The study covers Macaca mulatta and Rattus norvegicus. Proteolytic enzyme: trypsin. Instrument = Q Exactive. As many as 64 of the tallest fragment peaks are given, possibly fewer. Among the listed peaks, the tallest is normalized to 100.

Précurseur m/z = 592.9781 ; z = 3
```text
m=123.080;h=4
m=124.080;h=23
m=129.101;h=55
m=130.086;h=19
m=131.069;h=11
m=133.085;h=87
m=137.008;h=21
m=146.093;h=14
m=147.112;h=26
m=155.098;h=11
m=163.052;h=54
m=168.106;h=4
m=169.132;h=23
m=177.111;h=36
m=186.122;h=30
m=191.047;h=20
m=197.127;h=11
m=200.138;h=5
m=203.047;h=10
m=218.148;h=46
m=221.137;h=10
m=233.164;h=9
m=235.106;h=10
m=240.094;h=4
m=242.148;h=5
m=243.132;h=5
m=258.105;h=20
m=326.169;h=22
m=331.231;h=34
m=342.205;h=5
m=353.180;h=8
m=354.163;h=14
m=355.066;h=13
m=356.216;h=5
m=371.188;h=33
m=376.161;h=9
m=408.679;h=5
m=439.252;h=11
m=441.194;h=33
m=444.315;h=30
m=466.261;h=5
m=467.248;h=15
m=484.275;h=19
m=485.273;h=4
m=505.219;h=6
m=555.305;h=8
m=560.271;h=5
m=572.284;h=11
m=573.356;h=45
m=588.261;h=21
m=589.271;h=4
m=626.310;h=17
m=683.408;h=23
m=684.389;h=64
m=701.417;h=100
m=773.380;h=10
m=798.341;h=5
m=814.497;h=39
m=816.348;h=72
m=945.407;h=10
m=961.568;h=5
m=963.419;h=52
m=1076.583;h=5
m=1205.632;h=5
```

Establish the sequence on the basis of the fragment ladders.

Precursor: m/z 592.9781; charge: 3+; neutral mass: 1775.912 Da.

In the y series, reading runs from the C-terminus and begins at water plus a proton (19.018):
y1 147.112: +128.094 = K
y2 218.148: +71.036 = A
y3 331.231: +113.083 = L/I
y4 444.315: +113.084 = L/I
y5 573.356: +129.041 = E
y6 701.417: +128.061 = Q
y7 814.497: +113.080 = L/I
y8 961.568: +147.071 = F
y9 1076.583: +115.015 = D
y10 1205.632: +129.049 = E
End of the y ladder to MH+: 571.29 = an unresolved gap

b ions: N-terminus first, starting mass one proton (1.007):
b 191.047: +190.040 = an unresolved gap
b 376.161: +185.114 = maybe G + K; order not shown
b 572.284: +196.123 = maybe P + V; order not shown
b 816.348: +244.064 = maybe D + E; order not shown
b 963.419: +147.071 = F

Sequence with mass gaps: [gap 190.040][gap 185.114][gap 196.123]EDFLQELLAK. Any L could be I.

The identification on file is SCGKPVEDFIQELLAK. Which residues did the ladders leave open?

SC accounts for the 190.040 gap (calc. 190.041).
GK accounts for the 185.114 gap (calc. 185.116).
PV accounts for the 196.123 gap (calc. 196.121).
Its calculated mass is 1775.913 Da, and the precursor gives 1775.912.

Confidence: confident
Explained peaks: 129.10 is y1-H2O, 130.09 is y1-NH3, 147.11 is y1, 163.05 is a2, 169.13 is int(PV-CO), 186.12 is int(GK), 191.05 is b2, 197.13 is int(PV), 200.14 is y2-H2O, 218.15 is y2, 240.09 is int(QE-H2O), 242.15 is int(IQ), 243.13 is int(EL), 258.11 is int(QE), 326.17 is int(PVE), 331.23 is y3, 342.21 is y6-H2O++, 353.18 is int(IQE-H2O), 356.22 is int(ELL), 371.19 is int(IQE), 376.16 is b4, 408.68 is b8++, 441.19 is int(PVED), 444.32 is y4, 484.28 is int(IQEL), 572.28 is b6, 573.36 is y5, 588.26 is int(PVEDF), 683.41 is y6-H2O, 684.39 is y6-NH3, 701.42 is y6, 798.34 is b8-H2O, 814.50 is y7, 816.35 is b8, 945.41 is b9-H2O, 961.57 is y8, 963.42 is b9, 1076.58 is y9, 1205.63 is y10